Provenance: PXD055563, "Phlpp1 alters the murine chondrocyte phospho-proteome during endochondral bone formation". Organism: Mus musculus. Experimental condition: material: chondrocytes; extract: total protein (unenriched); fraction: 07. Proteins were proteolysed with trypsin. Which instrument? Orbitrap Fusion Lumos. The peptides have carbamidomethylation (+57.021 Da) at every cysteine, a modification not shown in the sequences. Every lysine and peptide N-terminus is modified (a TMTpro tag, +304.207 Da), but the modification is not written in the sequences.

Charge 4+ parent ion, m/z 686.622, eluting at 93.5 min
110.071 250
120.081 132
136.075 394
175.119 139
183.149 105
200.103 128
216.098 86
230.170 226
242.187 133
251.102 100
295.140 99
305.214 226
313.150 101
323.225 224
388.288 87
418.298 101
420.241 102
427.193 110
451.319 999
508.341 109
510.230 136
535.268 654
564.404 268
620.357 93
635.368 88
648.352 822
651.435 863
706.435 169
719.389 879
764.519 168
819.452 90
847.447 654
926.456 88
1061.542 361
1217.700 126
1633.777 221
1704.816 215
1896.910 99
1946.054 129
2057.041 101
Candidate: DDIAQVDYVEPSQNTISLK (prob. 99%)
Modified residues: only the fixed ones
Chemical formula: C108[13C]14H197N25[15N]4O41
Calculated monoisotopic mass: 2742.4573 Da
Share of listed intensity explained: 70%
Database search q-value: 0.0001
From protein: Transcription elongation factor SPT5 (Supt5h, O55201)
Location: 286-304
Protein's organism: Mus musculus
Residues whose order the peaks leave open: V6-D7, Y8-T15
Labelled peaks: 451.319 [y1]; 564.404 [y2]; 651.435 [y3]; 764.519 [y4]; 420.241 [b1]; 535.268 [b2]; 648.352 [b3]; 719.389 [b4]; 847.447 [b5]; 1061.542 [b7]; 620.357 [a3]; 819.452 [a5]; 200.103 [int AQ]; 216.098 [int SQ]; 295.140 [int PSQ-H2O]; 313.150 [int PSQ]; 427.193 [int PSQN]; 136.075 [imm Y]; 305.214 [tag ion]